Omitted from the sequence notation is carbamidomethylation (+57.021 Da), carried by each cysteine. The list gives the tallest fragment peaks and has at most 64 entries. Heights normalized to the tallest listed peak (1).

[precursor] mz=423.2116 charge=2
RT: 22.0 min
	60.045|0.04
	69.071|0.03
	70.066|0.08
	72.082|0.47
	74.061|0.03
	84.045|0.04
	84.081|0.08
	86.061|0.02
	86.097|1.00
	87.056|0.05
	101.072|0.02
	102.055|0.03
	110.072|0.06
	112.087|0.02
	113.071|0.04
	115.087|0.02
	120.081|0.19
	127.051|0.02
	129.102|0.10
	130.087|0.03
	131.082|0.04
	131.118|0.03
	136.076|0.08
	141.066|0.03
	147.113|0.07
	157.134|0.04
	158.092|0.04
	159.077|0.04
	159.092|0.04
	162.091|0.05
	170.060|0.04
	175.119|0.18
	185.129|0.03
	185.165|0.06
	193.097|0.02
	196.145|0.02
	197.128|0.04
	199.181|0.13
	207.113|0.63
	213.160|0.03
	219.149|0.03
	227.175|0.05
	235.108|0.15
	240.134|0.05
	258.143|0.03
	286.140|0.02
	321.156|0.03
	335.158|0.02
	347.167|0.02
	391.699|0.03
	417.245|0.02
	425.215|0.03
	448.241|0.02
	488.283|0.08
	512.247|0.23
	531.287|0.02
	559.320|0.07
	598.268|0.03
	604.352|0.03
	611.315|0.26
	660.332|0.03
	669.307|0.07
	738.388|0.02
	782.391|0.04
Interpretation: SFVSSYR (98%)
Formula: C38H56N10O12 | Calculated mass: 844.4079 Da | Cleavages seen: 4 of 6 | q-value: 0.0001 | Order not shown by the fragments: S1-F2, S5-Y6
Matched peaks: a1+ = 60.05, imm V = 72.08, imm R-NH3 = 112.09, imm F = 120.08, imm Y = 136.08, y1-NH3+ = 158.09, y1+ = 175.12, a2+ = 207.11, b2+ = 235.11, y2-NH3+ = 321.16, y3+ = 425.22, y4+ = 512.25, y5+ = 611.32

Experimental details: Cleavage enzyme: trypsin. Peptide fragmentation: HCD.